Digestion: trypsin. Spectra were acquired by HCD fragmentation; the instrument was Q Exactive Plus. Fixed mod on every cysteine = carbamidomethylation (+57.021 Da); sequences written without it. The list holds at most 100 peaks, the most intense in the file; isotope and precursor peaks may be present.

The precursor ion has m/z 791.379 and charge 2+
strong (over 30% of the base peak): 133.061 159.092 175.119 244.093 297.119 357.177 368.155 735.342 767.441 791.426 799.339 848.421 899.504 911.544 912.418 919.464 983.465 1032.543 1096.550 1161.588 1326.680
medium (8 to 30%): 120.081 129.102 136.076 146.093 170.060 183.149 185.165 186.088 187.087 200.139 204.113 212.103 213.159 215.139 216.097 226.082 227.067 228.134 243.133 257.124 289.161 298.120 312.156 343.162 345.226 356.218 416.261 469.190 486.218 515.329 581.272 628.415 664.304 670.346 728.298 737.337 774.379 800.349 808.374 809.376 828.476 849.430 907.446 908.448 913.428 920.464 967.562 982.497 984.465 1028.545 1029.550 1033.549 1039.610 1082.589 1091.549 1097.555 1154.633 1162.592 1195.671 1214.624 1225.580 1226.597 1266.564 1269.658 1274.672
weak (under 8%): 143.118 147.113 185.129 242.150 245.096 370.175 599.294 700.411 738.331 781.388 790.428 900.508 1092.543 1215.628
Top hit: DQLELALAM(+15.99)NYER - near certain
Mods: oxidation on M9 | Formula: C67H108N18O24S | Calculated monoisotopic mass: 1580.7505 Da | Share of listed intensity explained: 42% | Bonds covered: 9 of 12 | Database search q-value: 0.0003 | Observed mass: 1580.743 Da
Peak assignments:
| m/z | ion |
|---|---|
| 175.119 | y1 |
| 581.272 | y4 |
| 728.298 | y5 |
| 799.339 | y6 |
| 912.418 | y7 |
| 983.465 | y8 |
| 1096.550 | y9 |
| 1225.580 | y10 |
| 244.093 | b2 |
| 357.177 | b3 |
| 486.218 | b4 |
| 599.294 | b5 |
| 670.346 | b6 |
| 664.304 | y5-CH4SO |
| 735.342 | y6-CH4SO |
| 848.421 | y7-CH4SO |
| 919.464 | y8-CH4SO |
| 1032.543 | y9-CH4SO |
| 1161.588 | y10-CH4SO |
| 1274.672 | y11-CH4SO |
| 226.082 | b2-H2O |
| 227.067 | b2-NH3 |
| 469.190 | b4-NH3 |
| 216.097 | a2 |
| 356.218 | int. LEL |
| 136.076 | imm(Y) |
| 245.096 | b2 isotope |
| 849.430 | y7-CH4SO isotope |
| 913.428 | y7 isotope |
| 920.464 | y8-CH4SO isotope |
| 984.465 | y8 isotope |
| 1033.549 | y9-CH4SO isotope |
| 1097.555 | y9 isotope |
| 1162.592 | y10-CH4SO isotope |